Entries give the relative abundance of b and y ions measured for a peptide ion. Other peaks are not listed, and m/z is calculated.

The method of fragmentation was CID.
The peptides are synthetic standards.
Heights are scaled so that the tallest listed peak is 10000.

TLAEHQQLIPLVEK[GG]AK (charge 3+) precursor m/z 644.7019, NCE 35
215.139	100 <b2>
404.701	200 <b7^2>
449.771	8999 <y7^2>
460.288	500 <y3>
461.243	3799 <b8^2>
506.313	500 <y8^2>
517.785	4399 <b9^2>
552.278	200 <b5>
562.856	200 <y9^2>
566.311	700 <b10^2>
589.330	900 <y4>
622.854	300 <b11^2>
626.885	1000 <y10^2>
672.388	500 <b12^2>
680.336	100 <b6>
688.399	1400 <y5>
736.909	100 <b13^2>
801.483	600 <y6>
808.395	400 <b7>
857.978	200 <b14^2>
859.483	1400 <y14^2>
893.497	300 <b15^2>
898.536	10000 <y7>
921.479	2600 <b8>
1011.620	200 <y8>
1034.563	3999 <b9>

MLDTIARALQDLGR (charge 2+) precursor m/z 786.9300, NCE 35
245.132	100 <b2>
345.224	6602 <y3>
360.159	200 <b3>
401.218	100 <b7^2>
460.251	300 <y4>
461.206	300 <b4>
464.770	100 <y8^2>
500.288	200 <y9^2>
557.308	400 <b10^2>
574.291	200 <b5>
588.310	400 <y5>
607.354	7500 <y11^2>
614.821	200 <b11^2>
645.328	200 <b6>
664.868	500 <y12^2>
671.363	200 <b12^2>
699.874	100 <b13^2>
701.394	700 <y6>
721.410	300 <y13^2>
772.431	1400 <y7>
801.429	400 <b7>
872.466	300 <b8>
985.550	600 <b9>
1113.609	500 <b10>
1228.635	10000 <b11>
1328.728	400 <y12>
1341.719	300 <b12>
1398.741	500 <b13>

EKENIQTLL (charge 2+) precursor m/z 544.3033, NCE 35
245.186	1000 <y2>
258.145	300 <b2>
346.234	2000 <y3>
387.187	200 <b3>
422.214	300 <b7^2>
474.292	6602 <y4>
478.756	10000 <b8^2>
479.782	2400 <y8^2>
501.230	400 <b4>
587.376	600 <y5>
614.314	2800 <b5>
701.419	300 <y6>
742.373	1899 <b6>
830.462	800 <y7>
843.421	1899 <b7>
956.505	1700 <b8>

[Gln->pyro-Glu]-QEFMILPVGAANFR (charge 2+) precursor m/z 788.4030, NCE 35
322.187	100 <y2>
388.150	300 <b3>
436.230	300 <y3>
507.267	400 <y4>
519.191	1300 <b4>
578.305	200 <y5>
594.832	300 <y11^2>
632.275	4900 <b5>
635.326	1000 <y6>
668.366	200 <y12^2>
745.359	6699 <b6>
831.447	10000 <y8>
941.480	400 <b8>
944.531	4099 <y9>
1057.615	300 <y10>
1069.539	300 <b10>
1140.576	200 <b11>